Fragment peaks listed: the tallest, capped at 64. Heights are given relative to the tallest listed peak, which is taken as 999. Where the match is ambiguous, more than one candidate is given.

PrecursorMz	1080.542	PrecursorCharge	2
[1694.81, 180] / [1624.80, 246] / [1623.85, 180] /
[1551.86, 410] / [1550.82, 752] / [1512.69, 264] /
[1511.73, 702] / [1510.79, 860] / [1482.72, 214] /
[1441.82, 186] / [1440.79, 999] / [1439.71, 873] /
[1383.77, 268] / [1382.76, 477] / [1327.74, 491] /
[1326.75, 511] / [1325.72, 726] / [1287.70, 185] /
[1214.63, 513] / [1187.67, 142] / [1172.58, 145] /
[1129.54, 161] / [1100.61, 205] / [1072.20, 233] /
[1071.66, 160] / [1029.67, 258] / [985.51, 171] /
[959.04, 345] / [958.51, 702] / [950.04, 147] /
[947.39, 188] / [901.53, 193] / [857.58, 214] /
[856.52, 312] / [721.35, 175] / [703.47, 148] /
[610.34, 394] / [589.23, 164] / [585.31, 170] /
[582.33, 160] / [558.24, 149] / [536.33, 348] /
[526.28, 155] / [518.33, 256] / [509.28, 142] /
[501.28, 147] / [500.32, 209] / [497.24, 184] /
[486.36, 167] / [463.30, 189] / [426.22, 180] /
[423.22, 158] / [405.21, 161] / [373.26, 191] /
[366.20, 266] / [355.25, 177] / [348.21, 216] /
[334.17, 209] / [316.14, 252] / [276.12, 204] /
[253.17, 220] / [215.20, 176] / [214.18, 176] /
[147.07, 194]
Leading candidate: YSTLAIAGGPGWESSGTYTIK at M+1 (prob. 0.90)
Mods: none
Elemental formula: C98H147N23O32
Bond coverage: 9 of 20
Observed mass: 2159.069 Da (M+1 peak)
Peak labels:
147.07  y1
334.17  b3-H2O
518.33  b5-H2O
536.33  b5
703.47  b7-NH3
856.52  y8
857.58  y8 isotope
985.51  y9
1325.72  y12
1326.75  y12 isotope
1382.76  y13
1383.77  y13 isotope
1439.71  y14
1510.79  y15
1511.73  y15 isotope
1623.85  y16
1694.81  y17

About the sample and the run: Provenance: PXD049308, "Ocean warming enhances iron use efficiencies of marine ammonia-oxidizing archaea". This one is from Nitrosopumilus maritimus SCM1. Sample details: strain: SCM1; material: whole cells; medium: trace metal clean medium with 1 mM ammonia. Digestion: trypsin. Spectra were acquired on Orbitrap Fusion. Fragments were measured at unit resolution, so match them within 0.5 m/z.